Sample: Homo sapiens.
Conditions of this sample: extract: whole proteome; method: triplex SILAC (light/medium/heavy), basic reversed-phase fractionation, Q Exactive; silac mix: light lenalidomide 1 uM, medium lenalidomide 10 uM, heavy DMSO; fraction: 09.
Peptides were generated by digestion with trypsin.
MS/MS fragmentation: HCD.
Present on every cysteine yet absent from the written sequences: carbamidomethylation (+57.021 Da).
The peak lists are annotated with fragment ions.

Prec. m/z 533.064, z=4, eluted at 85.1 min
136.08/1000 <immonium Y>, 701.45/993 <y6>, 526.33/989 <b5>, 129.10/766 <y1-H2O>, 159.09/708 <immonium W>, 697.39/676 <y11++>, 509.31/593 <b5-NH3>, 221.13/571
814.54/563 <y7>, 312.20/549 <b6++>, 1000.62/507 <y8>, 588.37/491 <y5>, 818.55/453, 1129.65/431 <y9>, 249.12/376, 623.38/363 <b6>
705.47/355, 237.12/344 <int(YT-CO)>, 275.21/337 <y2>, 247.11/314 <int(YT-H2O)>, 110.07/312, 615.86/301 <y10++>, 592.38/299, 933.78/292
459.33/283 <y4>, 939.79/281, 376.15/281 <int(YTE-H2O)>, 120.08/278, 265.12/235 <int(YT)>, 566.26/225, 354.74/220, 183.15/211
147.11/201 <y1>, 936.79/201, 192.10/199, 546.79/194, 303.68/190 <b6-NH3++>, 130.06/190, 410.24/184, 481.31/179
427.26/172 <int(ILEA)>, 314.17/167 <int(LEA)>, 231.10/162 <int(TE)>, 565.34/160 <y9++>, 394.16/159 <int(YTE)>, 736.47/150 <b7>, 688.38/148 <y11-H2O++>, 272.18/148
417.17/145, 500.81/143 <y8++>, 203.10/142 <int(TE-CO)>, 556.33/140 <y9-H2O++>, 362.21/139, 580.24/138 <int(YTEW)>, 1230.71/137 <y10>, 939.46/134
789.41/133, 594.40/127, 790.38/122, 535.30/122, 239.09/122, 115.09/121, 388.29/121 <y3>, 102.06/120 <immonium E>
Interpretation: VKLANPLYTEWILEAIKK, near certain
Modifications: none | Molecular formula: C102H165N23O26 | Protein match: Histone acetyltransferase KAT6A (KAT6A, Q92794)